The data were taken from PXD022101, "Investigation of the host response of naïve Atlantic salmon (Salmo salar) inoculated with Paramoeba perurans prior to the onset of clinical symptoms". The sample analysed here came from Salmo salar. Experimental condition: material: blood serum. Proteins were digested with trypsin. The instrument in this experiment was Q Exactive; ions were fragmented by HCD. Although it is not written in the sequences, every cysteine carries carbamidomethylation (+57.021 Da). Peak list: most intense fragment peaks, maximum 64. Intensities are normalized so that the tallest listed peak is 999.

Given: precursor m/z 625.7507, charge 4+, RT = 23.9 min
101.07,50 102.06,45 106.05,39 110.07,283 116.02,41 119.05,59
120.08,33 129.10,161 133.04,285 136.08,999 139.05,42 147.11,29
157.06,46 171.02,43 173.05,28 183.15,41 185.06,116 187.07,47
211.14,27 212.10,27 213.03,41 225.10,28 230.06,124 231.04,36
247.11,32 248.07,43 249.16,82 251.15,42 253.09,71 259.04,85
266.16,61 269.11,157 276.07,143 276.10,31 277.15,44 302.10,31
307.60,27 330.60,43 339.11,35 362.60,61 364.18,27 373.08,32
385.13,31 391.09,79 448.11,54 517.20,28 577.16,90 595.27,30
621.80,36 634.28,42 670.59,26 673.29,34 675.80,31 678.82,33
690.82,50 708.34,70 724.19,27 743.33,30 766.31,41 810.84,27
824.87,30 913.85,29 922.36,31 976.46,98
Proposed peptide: CDDGEM(ox)QYEDHKPICSHLYS (prob. 0.99)
Modified residues: oxidation on M6; Formula: C103H150N28O39S3; Matched intensity: 67%; Bonds covered: 12 of 19; Observed mass: 2498.974 Da; Residues whose order the peaks leave open: C1-D2, D10-K12, P13-I14, C15-L18
Peaks accounted for:
m/z 106.05: y1+
m/z 269.11: y2+
m/z 766.31: y6+
m/z 976.46: y8+
m/z 678.82: y11++
m/z 743.33: y12++
m/z 824.87: y13++
m/z 276.07: b2+
m/z 391.09: b3+
m/z 448.11: b4+
m/z 577.16: b5+
m/z 724.19: b6+
m/z 364.18: y3-H2O+
m/z 373.08: b3-H2O+
m/z 133.04: a1+
m/z 248.07: a2+
m/z 173.05: int. DG
m/z 183.15: int. PI-CO
m/z 187.07: int. GE
m/z 211.14: int. PI
m/z 225.10: int. SH
m/z 249.16: int. LY-CO
m/z 251.15: int. HL
m/z 253.09: int. DH
m/z 266.16: int. HK
m/z 277.15: int. LY
m/z 302.10: int. DGE
m/z 385.13: int. CSH
m/z 101.07: immonium Q
m/z 102.06: immonium E
m/z 110.07: immonium H
m/z 136.08: immonium Y